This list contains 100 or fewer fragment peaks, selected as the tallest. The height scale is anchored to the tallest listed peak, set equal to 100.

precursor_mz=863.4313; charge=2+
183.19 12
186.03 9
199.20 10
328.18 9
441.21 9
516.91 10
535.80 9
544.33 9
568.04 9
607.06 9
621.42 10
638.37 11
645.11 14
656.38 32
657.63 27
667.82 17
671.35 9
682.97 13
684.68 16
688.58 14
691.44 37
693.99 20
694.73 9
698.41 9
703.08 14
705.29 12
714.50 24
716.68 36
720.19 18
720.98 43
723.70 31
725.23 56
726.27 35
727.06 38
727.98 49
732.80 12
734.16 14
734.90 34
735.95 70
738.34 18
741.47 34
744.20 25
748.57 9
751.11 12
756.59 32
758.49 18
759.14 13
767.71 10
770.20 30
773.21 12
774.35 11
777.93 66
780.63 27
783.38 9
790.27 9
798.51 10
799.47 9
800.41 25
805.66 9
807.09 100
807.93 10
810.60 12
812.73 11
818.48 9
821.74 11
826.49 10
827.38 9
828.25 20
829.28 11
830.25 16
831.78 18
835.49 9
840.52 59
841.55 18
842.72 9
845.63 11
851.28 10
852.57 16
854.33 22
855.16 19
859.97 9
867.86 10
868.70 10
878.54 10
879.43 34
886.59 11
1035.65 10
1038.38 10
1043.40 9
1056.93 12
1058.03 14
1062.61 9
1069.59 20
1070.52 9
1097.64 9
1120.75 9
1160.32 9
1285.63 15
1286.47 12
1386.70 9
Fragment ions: 656.38: y6, 840.52: y8, 1069.59: y10, 1285.63: y12, 1386.70: y13, 693.99: y13²⁺, 807.09: y15²⁺, 441.21: b4, 758.49: b7, 886.59: b8, 638.37: y6-H2O, 183.19: a2, 841.55: y8 13C, 1286.47: y12 13C
Proposed peptide: IPETTDTKPSPPAEDK
Assignment confidence: 99%
Matched intensity: 19%
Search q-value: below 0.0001
Residues whose order the peaks leave open: P2-E3, T5-D6, P9-S10, P11-K16

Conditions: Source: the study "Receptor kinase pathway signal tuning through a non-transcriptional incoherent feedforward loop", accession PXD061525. Source organism: Arabidopsis thaliana. Recorded for this sample: treatment: CLE45 peptide; material: roots; dose: 20 nM; time: 3 h treatment; extract: anti-GFP immunoprecipitate, gel lane 15-250 kDa. Peptides were generated by digestion with trypsin. Mass spectrometer used: Orbitrap Fusion. MS2 resolution: low (0.5 m/z tolerance).